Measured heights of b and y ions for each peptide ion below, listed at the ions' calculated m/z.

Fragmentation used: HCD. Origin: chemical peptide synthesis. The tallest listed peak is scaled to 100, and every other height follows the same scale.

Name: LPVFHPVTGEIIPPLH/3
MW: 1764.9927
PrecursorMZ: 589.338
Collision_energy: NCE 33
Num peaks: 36
156.077 20 y1
211.144 8 b2
232.137 11 y4²⁺
269.161 3 y2
288.679 2 y5²⁺
310.213 1 b3
346.200 1 b6²⁺
366.214 12 y3
395.734 1 b7²⁺
446.258 1 b8²⁺
457.281 1 b4
463.266 100 y4
474.769 1 b9²⁺
539.290 10 b10²⁺
576.350 9 y5
586.837 1 y11²⁺
594.340 8 b5
595.832 2 b11²⁺
655.367 1 y12²⁺
689.434 1 y6
691.393 1 b6
728.901 1 y13²⁺
778.435 2 y14²⁺
790.461 2 b7
818.477 1 y7
826.962 3 y15²⁺
875.499 1 y8
891.509 1 b8
948.530 1 b9
976.546 2 y9
1075.615 1 y10
1077.573 19 b10
1172.667 3 y11
1190.657 11 b11
1303.741 1 b12
1497.846 1 b14

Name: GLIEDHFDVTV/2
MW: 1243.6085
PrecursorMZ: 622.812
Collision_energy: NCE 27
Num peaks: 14
118.086 31 y1
171.113 11 b2
219.134 82 y2
284.197 4 b3
464.214 3 b8²⁺
564.272 7 b10²⁺
665.325 8 b6
812.394 8 b7
832.384 4 y7
927.421 59 b8
961.426 14 y8
1026.489 100 b9
1074.510 12 y9
1127.537 28 b10

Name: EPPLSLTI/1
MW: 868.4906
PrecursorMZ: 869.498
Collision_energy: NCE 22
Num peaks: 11
227.103 3 b2
233.150 8 y2
324.155 3 b3
346.234 4 y3
433.266 11 y4
437.239 17 b4
524.271 23 b5
637.356 100 b6
643.403 65 y6
738.403 76 b7
740.455 18 y7

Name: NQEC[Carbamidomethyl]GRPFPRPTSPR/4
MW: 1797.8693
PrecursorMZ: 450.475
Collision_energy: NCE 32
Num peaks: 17
175.119 4 y1
243.109 4 b2
272.172 2 y2
279.156 2 y5²⁺
352.198 4 y9³⁺
357.206 1 y6²⁺
359.204 2 y3
404.232 3 y10³⁺
405.733 23 y7²⁺
423.239 44 y11³⁺
460.251 1 y4
476.582 100 y12³⁺
479.267 4 y8²⁺
519.597 80 y13³⁺
527.793 40 y9²⁺
557.304 17 y5
562.283 30 y14³⁺